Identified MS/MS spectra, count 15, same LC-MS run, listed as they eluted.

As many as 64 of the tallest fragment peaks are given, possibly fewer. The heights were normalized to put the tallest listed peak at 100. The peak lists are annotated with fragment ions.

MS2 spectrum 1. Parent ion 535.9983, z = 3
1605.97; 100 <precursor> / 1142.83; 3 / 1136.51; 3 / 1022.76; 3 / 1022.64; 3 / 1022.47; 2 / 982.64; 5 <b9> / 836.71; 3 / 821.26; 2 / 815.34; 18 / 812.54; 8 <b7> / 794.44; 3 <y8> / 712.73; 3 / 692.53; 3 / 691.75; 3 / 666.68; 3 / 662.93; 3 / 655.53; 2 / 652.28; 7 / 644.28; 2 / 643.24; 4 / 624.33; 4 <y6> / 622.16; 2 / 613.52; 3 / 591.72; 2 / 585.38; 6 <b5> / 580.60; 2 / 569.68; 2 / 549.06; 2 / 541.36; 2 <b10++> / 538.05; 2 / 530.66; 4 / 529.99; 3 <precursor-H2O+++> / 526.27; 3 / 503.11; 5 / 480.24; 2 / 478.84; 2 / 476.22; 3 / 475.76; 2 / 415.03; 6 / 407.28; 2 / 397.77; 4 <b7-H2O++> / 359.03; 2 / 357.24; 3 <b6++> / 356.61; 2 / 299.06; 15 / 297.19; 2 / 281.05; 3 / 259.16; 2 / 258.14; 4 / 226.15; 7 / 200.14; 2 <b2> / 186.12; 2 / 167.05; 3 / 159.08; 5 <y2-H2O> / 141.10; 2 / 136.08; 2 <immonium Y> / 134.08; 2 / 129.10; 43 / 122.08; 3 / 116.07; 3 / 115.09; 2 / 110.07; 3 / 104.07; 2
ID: AKRTKKVGIVGKYGT
Match probability: 0.90
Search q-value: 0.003
Neutral mass: 1604.973 Da
Order not fixed by the main ion series: A1-K2, R3-K5, G8-I9, G11-T15

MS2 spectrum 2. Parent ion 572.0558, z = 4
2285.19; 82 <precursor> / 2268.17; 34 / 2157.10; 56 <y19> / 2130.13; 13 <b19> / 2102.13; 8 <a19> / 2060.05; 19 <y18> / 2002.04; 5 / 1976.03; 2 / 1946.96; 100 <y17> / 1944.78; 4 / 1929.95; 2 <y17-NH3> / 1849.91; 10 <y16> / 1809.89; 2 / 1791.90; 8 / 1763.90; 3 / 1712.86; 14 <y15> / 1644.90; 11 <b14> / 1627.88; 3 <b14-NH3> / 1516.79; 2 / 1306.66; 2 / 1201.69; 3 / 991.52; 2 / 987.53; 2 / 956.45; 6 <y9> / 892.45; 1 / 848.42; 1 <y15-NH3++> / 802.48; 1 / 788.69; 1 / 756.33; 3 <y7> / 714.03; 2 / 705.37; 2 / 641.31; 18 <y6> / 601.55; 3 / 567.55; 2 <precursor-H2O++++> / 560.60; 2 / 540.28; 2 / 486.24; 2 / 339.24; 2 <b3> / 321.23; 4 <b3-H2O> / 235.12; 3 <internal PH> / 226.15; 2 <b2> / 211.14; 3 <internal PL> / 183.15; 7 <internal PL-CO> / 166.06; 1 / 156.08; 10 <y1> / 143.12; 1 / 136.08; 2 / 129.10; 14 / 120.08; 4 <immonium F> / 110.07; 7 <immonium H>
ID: KPLPHPRAWFVSLDGRSNAH
Match probability: 0.90
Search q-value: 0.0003
Neutral mass: 2284.194 Da
Order not fixed by the main ion series: P6-V11, S12-L13, G15-A19

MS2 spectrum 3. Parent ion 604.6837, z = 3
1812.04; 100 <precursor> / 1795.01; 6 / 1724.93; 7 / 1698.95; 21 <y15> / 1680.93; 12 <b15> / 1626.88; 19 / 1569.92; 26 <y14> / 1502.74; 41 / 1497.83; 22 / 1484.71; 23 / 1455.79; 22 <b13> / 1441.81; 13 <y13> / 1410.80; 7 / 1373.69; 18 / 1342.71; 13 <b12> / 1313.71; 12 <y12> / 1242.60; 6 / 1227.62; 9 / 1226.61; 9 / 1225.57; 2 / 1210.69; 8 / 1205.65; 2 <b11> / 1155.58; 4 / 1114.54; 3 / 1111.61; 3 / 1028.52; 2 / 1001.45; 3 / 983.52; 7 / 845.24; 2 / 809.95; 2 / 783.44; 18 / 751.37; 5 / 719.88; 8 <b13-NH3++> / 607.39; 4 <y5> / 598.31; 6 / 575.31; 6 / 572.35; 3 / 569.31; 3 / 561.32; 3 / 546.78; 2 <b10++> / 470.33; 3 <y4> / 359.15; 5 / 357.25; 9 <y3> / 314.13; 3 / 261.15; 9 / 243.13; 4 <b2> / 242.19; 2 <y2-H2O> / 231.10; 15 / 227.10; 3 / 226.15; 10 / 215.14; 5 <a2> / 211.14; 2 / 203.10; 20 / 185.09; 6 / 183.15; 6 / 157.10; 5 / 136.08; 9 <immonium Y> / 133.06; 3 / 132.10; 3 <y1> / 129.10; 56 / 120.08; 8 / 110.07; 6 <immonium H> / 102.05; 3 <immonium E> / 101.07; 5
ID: LEKKYASSANLHLPKL
Match probability: 0.99
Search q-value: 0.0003
Neutral mass: 1811.029 Da
Order not fixed by the main ion series: Y5-N10, P14-K15

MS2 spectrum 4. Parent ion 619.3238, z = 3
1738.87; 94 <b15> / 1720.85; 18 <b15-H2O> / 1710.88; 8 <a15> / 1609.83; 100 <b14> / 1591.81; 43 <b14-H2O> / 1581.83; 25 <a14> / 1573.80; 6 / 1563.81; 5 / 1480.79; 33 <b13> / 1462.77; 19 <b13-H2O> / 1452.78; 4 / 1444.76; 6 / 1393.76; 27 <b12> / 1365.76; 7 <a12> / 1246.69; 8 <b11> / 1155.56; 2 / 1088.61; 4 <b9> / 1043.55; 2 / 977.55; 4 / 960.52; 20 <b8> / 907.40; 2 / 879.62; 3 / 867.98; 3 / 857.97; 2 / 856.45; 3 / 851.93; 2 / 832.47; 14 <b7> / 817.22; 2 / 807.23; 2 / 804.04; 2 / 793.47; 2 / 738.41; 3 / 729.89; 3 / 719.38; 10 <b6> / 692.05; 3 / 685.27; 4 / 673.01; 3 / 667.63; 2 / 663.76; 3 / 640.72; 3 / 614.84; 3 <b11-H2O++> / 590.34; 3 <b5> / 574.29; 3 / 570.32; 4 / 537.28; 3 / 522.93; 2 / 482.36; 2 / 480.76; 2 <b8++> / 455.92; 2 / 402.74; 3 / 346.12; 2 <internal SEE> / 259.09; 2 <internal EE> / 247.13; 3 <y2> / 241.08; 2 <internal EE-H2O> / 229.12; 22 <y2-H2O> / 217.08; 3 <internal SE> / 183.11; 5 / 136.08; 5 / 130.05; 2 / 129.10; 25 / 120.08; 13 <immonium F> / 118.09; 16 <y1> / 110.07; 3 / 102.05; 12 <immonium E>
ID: SKRAFELQKSAFSEEV
Match probability: 0.99
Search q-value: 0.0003
Neutral mass: 1854.950 Da
Order not fixed by the main ion series: S1-F5, S10-A11

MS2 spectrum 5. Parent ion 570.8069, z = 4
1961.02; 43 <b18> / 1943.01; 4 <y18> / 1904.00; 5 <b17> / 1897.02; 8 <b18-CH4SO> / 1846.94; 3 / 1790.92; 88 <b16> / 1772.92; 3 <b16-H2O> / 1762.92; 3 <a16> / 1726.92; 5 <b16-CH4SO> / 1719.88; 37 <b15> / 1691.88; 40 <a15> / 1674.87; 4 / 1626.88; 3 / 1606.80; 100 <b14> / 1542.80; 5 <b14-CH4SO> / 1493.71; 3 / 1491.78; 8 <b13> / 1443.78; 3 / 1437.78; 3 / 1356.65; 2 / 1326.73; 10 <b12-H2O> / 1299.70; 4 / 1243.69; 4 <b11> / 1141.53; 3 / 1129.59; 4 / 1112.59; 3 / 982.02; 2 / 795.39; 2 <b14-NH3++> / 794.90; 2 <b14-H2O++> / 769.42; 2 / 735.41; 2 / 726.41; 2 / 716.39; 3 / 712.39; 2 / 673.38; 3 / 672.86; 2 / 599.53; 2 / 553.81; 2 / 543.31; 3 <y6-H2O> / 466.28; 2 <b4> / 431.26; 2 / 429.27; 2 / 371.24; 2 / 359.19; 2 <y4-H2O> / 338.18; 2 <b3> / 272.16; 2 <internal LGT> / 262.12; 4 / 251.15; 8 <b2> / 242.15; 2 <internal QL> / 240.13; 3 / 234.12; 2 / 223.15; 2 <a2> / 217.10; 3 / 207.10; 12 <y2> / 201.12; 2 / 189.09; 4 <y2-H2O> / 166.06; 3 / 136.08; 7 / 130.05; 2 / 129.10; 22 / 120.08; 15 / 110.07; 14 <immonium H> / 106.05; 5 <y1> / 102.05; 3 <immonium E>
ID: IHSKPPREQLGTM(+15.99)DIAIGLTS
Match probability: 0.99
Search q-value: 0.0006
Neutral mass: 2279.198 Da
Order not fixed by the main ion series: I1-H2, P5-G11, T12-M13

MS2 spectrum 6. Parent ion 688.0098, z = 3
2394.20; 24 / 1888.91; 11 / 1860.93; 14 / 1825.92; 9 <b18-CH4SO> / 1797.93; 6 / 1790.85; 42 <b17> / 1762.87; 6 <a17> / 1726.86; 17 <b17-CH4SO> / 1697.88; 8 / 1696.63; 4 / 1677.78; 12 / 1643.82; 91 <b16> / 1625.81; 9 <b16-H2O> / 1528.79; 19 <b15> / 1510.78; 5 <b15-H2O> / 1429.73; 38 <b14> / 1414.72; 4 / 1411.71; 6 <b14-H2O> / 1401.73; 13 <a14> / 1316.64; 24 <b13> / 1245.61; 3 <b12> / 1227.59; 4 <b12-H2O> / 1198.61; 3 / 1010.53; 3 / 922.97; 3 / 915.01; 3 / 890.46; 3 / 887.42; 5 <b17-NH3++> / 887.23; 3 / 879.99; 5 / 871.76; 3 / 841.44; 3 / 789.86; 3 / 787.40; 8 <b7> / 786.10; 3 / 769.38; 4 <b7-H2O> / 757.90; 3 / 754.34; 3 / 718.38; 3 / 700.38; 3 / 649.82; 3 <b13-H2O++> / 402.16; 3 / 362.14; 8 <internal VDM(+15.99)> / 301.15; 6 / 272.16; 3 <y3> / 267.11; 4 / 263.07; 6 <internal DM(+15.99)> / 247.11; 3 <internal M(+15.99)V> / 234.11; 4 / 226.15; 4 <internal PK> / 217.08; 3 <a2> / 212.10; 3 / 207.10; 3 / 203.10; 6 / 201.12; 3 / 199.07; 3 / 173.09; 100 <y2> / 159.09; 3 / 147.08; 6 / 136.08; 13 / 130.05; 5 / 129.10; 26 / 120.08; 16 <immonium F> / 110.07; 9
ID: EDGPKFLKSGDAAIVDM(+15.99)VPG
Match probability: 0.90
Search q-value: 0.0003
Neutral mass: 2061.008 Da
Order not fixed by the main ion series: E1-L7, K8-A12, P19-G20

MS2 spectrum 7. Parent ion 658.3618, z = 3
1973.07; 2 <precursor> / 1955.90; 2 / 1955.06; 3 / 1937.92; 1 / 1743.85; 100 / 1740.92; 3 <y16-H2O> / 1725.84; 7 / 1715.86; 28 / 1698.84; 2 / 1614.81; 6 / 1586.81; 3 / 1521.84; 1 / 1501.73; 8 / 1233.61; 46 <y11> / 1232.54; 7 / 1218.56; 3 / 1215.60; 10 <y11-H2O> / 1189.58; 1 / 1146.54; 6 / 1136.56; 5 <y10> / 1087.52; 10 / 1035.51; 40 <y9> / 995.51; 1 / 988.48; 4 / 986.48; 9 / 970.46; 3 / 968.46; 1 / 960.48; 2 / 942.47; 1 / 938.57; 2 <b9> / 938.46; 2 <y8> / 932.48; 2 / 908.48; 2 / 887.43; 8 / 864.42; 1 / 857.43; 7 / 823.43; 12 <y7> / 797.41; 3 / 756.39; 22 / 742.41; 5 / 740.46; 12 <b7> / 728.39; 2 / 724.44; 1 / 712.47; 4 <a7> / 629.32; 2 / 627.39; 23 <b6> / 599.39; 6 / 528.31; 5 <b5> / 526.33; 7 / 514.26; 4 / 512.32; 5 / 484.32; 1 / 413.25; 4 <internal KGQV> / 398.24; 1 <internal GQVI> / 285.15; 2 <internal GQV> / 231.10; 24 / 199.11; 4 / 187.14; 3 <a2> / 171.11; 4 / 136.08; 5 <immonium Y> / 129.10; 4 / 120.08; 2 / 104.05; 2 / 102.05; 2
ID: TIKGQVIPTPDIRIDSYG
Match probability: 0.90
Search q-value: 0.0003
Neutral mass: 1972.064 Da
Order not fixed by the main ion series: T1-Q5, I12-G18

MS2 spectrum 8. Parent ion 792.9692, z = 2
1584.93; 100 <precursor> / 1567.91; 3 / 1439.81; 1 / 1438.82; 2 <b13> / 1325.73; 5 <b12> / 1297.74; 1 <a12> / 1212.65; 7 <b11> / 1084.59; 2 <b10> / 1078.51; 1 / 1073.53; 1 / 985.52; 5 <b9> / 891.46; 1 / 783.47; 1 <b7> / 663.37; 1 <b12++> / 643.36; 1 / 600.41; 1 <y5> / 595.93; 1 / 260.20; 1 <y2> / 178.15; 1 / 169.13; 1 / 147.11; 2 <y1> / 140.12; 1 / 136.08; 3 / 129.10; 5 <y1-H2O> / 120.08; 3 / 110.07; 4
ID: RGTIEILSDVQLIK
Match probability: 0.90
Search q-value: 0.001
Neutral mass: 1583.924 Da
Order not fixed by the main ion series: R1-L7, S8-D9

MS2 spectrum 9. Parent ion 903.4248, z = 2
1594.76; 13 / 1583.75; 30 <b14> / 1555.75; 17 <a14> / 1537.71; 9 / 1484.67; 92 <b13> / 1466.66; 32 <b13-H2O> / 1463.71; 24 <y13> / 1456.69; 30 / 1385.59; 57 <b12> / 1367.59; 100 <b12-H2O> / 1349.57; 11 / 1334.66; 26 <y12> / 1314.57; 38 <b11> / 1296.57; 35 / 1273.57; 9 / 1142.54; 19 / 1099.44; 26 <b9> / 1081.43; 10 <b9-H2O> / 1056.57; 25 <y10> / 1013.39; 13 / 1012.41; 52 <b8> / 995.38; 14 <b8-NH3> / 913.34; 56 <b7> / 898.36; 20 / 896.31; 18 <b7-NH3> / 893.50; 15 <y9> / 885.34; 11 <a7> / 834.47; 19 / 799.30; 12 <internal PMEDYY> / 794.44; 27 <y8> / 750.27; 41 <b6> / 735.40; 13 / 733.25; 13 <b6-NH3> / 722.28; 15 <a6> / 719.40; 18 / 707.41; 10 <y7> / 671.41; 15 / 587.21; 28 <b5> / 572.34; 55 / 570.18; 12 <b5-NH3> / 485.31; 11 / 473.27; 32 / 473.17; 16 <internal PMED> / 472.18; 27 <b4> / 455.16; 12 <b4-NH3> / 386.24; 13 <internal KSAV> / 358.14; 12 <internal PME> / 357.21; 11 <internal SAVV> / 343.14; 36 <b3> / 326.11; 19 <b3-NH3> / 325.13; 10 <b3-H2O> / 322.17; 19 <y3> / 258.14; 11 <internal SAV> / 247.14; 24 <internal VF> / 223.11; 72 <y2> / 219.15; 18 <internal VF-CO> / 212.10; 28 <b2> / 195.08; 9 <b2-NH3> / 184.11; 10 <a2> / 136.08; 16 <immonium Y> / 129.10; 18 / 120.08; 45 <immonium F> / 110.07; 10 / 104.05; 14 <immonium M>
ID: NPMEDYYVSKSAVVFG
Match probability: 0.99
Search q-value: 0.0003
Neutral mass: 1804.835 Da
Order not fixed by the main ion series: N1-P2, K10-S11, F15-G16

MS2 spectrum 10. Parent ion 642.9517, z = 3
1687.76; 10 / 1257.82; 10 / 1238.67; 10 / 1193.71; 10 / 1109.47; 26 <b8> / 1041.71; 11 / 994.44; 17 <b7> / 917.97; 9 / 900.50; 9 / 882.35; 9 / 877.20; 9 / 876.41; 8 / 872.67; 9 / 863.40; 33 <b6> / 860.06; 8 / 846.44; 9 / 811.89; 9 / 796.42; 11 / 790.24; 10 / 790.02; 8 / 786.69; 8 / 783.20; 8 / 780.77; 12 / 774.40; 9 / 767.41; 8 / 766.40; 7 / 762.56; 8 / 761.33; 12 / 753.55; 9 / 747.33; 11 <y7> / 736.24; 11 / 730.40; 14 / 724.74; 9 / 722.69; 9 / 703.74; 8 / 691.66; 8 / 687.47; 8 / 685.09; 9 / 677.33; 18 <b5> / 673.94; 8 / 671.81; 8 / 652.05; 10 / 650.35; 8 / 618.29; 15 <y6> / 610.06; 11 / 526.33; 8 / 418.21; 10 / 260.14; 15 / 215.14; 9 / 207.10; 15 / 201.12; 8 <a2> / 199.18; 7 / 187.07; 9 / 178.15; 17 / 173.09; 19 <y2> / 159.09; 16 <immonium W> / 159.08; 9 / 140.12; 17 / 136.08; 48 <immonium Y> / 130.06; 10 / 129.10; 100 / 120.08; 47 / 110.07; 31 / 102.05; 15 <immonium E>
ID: DIREYWMDAEGEMKPG
Match probability: 0.90
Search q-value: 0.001
Neutral mass: 1925.833 Da
Order not fixed by the main ion series: D1-Y5, G11-K14, P15-G16

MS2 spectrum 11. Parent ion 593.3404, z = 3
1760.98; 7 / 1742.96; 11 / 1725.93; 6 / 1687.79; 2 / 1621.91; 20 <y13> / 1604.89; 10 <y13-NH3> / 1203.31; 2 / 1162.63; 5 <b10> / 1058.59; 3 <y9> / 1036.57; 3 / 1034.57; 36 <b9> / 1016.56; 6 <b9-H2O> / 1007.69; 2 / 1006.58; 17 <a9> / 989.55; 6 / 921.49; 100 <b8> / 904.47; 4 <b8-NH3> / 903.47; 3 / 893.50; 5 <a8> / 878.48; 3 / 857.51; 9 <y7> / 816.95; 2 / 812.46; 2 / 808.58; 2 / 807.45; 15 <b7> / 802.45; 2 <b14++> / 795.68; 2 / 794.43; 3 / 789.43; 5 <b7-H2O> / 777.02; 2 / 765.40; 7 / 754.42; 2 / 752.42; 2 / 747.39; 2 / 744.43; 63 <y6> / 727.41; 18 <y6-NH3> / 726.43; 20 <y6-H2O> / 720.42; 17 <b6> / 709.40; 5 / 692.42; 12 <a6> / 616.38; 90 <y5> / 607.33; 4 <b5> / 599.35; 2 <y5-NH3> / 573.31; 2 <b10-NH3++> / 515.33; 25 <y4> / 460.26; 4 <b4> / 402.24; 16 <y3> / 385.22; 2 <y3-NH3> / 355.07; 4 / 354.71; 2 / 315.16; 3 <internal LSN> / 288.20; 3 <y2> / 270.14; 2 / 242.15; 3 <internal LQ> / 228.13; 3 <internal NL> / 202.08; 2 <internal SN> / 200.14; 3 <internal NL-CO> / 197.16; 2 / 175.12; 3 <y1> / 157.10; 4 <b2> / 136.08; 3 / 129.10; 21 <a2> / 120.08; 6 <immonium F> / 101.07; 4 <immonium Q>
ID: GVFRFLSNLQTLNLR
Match probability: 0.99
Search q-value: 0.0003
Neutral mass: 1776.999 Da
Order not fixed by the main ion series: G1-V2, F3-R4

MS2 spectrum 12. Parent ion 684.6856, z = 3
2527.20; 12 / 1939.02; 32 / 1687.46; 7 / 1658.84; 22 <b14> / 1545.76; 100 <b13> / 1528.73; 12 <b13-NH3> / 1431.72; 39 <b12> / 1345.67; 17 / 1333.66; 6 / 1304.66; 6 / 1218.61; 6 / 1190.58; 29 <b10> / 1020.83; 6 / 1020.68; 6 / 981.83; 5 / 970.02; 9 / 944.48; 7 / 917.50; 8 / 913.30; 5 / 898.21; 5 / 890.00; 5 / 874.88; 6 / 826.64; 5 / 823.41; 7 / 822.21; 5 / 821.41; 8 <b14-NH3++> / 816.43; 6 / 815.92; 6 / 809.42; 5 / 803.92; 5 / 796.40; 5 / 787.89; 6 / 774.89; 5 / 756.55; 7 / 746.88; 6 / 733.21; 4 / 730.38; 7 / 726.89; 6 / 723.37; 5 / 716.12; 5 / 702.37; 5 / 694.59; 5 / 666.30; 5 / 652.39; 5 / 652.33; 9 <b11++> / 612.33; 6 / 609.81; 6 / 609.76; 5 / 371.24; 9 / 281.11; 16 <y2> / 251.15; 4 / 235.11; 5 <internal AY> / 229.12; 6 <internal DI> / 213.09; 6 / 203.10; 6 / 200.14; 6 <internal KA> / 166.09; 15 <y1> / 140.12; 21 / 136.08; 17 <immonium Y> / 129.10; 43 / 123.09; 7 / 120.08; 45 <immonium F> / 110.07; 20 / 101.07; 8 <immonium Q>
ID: NVKAYRDDIDLQNLIDF
Match probability: 0.90
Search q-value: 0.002
Neutral mass: 2051.035 Da
Order not fixed by the main ion series: N1-D10

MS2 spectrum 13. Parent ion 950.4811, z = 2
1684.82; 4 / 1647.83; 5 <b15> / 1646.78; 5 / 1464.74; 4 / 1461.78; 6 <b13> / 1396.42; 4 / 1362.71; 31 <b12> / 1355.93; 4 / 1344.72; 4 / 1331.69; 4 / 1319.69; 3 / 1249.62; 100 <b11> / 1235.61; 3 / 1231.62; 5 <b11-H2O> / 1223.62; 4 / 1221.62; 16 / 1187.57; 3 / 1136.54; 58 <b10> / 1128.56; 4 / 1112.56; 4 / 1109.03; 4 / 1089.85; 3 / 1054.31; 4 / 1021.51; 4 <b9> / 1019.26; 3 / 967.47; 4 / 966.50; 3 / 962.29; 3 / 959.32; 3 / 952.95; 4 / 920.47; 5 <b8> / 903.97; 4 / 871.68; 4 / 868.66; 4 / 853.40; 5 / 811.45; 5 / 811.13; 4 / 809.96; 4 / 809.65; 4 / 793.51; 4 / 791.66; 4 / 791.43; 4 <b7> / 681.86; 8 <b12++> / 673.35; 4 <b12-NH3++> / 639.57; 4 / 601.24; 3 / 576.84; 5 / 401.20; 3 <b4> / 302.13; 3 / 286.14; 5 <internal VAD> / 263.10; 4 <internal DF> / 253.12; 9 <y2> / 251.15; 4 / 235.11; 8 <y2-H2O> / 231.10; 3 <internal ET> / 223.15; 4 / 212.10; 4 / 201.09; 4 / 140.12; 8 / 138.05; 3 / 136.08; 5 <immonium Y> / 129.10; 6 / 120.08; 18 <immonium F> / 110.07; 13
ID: IADTYKVETDIIVADFS
Match probability: 0.99
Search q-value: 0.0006
Neutral mass: 1898.948 Da
Order not fixed by the main ion series: I1-T4, Y5-V7, A14-D15, F16-S17

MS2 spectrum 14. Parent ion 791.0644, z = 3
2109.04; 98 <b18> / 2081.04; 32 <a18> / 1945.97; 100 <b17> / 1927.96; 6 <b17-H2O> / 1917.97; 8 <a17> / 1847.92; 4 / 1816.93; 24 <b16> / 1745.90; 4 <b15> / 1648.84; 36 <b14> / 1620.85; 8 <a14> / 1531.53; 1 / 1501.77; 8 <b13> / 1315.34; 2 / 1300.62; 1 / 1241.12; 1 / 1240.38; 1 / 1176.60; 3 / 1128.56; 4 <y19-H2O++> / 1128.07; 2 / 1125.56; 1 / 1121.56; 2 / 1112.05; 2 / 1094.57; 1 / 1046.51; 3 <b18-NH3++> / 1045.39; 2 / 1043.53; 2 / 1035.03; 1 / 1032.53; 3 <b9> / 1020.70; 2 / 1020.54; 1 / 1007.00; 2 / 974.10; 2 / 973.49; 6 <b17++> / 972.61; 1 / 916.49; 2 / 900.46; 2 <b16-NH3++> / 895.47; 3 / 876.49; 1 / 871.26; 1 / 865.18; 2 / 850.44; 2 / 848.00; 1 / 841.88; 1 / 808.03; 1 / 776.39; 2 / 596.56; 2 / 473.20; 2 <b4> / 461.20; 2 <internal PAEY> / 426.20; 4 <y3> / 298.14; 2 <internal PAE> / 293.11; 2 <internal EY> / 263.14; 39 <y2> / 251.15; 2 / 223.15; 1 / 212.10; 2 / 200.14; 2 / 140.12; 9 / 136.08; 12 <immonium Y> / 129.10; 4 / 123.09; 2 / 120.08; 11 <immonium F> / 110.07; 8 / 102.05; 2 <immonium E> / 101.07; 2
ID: PPYDKGAFRIEINFPAEYPF
Match probability: 0.90
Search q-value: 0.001
Neutral mass: 2370.171 Da
Order not fixed by the main ion series: P1-D4, K5-R9, I10-N13, P19-F20

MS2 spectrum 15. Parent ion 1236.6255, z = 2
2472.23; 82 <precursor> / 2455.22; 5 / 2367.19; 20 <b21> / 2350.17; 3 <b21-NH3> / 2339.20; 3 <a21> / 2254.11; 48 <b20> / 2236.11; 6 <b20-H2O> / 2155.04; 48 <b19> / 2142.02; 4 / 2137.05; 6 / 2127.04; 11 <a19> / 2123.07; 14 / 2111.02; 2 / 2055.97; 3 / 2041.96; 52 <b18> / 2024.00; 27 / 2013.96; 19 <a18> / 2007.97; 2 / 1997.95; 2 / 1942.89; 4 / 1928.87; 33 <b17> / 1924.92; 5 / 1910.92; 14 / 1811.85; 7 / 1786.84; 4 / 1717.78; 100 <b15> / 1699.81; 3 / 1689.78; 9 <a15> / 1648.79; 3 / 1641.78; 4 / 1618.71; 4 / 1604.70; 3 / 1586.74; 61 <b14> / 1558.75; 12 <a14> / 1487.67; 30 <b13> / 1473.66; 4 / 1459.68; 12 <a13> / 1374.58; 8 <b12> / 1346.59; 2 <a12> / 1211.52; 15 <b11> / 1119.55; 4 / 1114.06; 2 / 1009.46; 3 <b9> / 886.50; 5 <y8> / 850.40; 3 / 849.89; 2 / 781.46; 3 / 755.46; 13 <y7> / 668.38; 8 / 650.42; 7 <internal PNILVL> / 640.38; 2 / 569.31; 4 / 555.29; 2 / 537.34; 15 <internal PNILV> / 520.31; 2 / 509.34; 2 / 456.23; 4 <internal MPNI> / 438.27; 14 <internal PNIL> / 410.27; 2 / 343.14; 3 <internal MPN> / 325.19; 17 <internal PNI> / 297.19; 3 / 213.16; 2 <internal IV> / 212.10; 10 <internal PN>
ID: (-17.03)-QPDKSRGQESDYIVMPNILVLS
Match probability: 0.99
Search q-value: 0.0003
Neutral mass: 2471.236 Da
Order not fixed by the main ion series: Q1-E9, S10-D11, P16-N17

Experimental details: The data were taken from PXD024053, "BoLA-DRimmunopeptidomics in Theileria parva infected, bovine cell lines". The analysed material came from Bos taurus. Cell lysis, BoLA-I depletion then BoLA-DR immunoaffinity capture (ILA-21), acid elution, RP-HPLC fractionation with odd/even pooling; nanoLC-MS/MS on PepMap C18, HCD top20 on Orbitrap Fusion Lumos or Q Exactive HF-X. The peptides were not produced by a protease digestion step.